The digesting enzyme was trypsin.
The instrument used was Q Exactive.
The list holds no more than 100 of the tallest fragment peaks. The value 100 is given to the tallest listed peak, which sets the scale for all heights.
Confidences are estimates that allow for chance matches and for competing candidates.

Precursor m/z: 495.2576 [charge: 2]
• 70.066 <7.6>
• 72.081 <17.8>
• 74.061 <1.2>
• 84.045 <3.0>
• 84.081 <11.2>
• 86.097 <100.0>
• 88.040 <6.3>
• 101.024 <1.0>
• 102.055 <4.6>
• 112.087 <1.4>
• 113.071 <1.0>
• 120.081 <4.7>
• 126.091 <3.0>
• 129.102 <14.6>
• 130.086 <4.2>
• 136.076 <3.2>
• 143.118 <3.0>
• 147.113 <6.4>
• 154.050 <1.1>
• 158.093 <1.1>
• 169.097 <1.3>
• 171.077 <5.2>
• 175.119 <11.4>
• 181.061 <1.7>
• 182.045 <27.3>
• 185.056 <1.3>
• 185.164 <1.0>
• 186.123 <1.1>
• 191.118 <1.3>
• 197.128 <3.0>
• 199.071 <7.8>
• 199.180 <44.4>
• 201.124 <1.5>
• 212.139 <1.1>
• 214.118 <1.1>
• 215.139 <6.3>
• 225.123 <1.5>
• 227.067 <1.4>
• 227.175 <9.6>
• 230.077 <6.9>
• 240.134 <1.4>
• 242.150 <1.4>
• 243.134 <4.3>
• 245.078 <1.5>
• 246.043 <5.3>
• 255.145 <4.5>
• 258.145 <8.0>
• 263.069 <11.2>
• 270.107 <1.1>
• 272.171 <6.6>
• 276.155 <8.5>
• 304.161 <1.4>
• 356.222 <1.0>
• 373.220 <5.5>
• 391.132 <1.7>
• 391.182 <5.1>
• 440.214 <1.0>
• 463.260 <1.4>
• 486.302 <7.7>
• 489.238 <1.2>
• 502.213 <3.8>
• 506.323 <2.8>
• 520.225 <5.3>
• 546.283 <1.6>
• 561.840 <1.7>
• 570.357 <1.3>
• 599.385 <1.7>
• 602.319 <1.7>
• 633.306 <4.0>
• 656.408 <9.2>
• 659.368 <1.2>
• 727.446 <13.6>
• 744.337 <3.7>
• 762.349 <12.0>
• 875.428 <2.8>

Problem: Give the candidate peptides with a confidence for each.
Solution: DM(ox)AGLLTPR [0.99]

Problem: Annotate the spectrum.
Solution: 70.066 is Imm-P, 74.061 is Imm-T, 86.097 is Imm-L/I, 88.040 is a1, 112.087 is Imm-R-NH3, 158.093 is y1-NH3, 175.119 is y1, 199.071 is b2-CH4SO, 242.150 is int(AGL), 255.145 is y2-NH3, 263.069 is b2, 270.107 is b3-CH4SO, 272.171 is y2, 373.220 is y3, 440.214 is b5-CH4SO, 463.260 is precursor-CH4SO²⁺, 486.302 is y4, 599.385 is y5, 656.408 is y6, 727.446 is y7

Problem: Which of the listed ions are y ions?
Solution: y1, y2, y3, y4, y5, y6 and y7.

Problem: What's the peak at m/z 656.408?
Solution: That peak, m/z 656.408, is y6: the last 6 residues (GLLTPR), charge 1+.